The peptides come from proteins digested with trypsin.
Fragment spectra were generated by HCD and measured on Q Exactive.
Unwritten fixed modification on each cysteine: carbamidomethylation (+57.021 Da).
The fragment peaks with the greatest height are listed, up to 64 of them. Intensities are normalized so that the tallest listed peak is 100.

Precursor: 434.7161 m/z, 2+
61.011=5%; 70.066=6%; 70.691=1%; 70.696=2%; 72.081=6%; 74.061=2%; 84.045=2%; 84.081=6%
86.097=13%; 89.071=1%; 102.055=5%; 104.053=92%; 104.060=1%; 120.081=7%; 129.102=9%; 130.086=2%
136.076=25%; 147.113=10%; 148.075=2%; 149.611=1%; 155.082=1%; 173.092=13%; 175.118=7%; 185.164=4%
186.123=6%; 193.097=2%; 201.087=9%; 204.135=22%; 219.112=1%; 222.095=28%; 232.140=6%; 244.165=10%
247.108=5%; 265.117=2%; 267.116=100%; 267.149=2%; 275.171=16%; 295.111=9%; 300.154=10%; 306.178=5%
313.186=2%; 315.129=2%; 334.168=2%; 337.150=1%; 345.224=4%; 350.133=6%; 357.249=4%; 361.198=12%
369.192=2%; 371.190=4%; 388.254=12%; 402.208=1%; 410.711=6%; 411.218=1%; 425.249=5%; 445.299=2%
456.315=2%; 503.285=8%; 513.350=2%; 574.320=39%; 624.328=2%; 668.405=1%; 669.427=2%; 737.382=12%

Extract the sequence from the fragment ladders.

Precursor m/z = 434.7161, charge = 2+, neutral mass = 867.418 Da.

Reading the y ions from the C-terminus, with water plus a proton (19.018) as the start:
y1 147.113: +128.095 = K
y2 204.135: +57.022 = G
y3 275.171: +71.036 = A
y4 388.254: +113.083 = L/I
y5 503.285: +115.031 = D
y6 574.320: +71.035 = A
y7 737.382: +163.062 = Y
Last y ion to MH+: 131.04 = M

Match: MYADLAGK, calculated mass 867.416 Da. The masses do not tell L from I, so that choice is not read from the ladders.

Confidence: 99%
Annotation:
84.081: Imm-K-17
86.097: Imm-L/I
104.053: Imm-M
129.102: y1-18
130.086: y1-17
136.076: Imm-Y
147.113: y1
186.123: y2-18
204.135: y2
267.116: a2
275.171: y3
295.111: b2
300.154: internal ADL
350.133: internal YAD
369.192: y7^2
371.190: internal ADLA
388.254: y4
503.285: y5
574.320: y6
737.382: y7